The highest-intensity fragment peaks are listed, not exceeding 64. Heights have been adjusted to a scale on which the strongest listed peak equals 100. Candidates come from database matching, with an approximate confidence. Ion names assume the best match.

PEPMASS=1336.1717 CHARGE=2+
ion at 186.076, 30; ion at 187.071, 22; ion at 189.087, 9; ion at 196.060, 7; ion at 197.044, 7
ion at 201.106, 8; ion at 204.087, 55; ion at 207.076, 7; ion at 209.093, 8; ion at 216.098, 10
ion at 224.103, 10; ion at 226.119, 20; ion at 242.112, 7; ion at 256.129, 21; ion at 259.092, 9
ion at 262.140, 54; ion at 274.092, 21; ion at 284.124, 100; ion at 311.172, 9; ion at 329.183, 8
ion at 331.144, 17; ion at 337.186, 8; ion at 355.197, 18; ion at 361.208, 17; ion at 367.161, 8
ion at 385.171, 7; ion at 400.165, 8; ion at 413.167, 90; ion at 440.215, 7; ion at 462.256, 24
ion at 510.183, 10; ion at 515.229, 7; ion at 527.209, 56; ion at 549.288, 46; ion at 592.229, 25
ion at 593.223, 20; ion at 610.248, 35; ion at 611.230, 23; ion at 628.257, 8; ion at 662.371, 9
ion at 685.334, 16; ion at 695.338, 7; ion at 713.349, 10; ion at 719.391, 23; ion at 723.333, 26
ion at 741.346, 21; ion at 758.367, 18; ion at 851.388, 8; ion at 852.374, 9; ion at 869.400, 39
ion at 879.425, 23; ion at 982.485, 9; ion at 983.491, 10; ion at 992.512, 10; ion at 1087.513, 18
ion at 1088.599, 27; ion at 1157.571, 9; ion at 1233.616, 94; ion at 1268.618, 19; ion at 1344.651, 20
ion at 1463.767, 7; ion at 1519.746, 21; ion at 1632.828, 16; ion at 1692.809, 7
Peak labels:
- 262.140: y2 +DK
- 361.208: y3 +V
- 462.256: y4 +T
- 549.288: y5 +S
- 662.371: y6 +L
- 719.391: y7 +G
- 879.425: y8 +C(+57.02)
- 992.512: y9 +L
- 1233.616: y12 +PGS
- 1519.746: y15 +SAQ
- 1632.828: y16 +L
- 1344.651: y13-NH3
- 224.103: int PGS-H2O
- 242.112: int PGS
- 284.124: int PGE
- 311.172: int NTL-H2O
- 329.183: int NTL
- 331.144: int LC(+57.02)G
- 355.197: int PGSL
- 413.167: int PGEE
- 515.229: int PGSLC(+57.02)
- 527.209: int PGEEN
- 628.257: int PGEENT
Assignment: AVPGEENTLQLSAQPGSLC(+57.02)GLSTVDK
Confidence: 90%
Modified residues: carbamidomethylation on C19
Molecular formula: C112H187N31O42S
Precursor mass error: +4.4 ppm
Matched intensity: 52%
Measured neutral mass: 2670.329 Da
Residues whose order the peaks leave open: A1-Q10, S12-Q14, P15-S17, D25-K26

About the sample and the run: The sample: organism: Vibrio anguillarum. The protein sample was treated with trypsin for digestion. The instrument was Q Exactive, and the fragmentation method was HCD.